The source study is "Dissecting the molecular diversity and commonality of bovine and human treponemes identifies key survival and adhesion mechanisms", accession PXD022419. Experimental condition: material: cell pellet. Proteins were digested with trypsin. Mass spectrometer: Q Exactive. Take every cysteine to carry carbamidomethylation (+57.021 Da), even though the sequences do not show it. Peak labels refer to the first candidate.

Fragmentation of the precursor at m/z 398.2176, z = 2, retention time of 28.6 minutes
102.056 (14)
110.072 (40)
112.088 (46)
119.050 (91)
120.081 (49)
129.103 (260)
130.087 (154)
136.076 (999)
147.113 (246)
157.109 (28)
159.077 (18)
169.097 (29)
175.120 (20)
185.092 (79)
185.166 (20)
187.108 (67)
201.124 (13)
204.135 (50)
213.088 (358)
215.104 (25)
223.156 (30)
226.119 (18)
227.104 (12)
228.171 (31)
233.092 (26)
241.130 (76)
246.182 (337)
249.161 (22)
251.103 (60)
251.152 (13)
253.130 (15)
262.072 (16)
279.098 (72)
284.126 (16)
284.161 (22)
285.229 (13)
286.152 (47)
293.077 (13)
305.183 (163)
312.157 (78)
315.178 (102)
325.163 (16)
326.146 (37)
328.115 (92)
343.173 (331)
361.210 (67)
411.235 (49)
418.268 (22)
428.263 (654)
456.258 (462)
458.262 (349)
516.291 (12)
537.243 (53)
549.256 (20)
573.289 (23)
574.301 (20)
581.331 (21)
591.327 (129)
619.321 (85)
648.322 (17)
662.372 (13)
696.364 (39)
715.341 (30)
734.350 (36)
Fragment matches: 129.103 y1-H2O+ | 130.087 y1-NH3+ | 136.076 immonium Y | 147.113 y1+ | 187.108 a2+ | 201.124 y4-NH3++ | 204.135 y2+ | 215.104 b2+ | 305.183 y3+ | 418.268 y4+ | 581.331 y5+ | 696.364 y6+
Assignment: VDYITGK (99%)
PTMs: none; Elemental formula: C36H58N8O12; Intensity explained: 32%; Bonds covered: 6 of 6; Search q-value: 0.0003; From protein: 5'-nucleotidase, C-terminal domain protein (Modular protein) (FUT82_02800, A0A0B7GW18); Protein positions: 376-382; Neutral mass: 794.421 Da; Order not shown by the fragments: none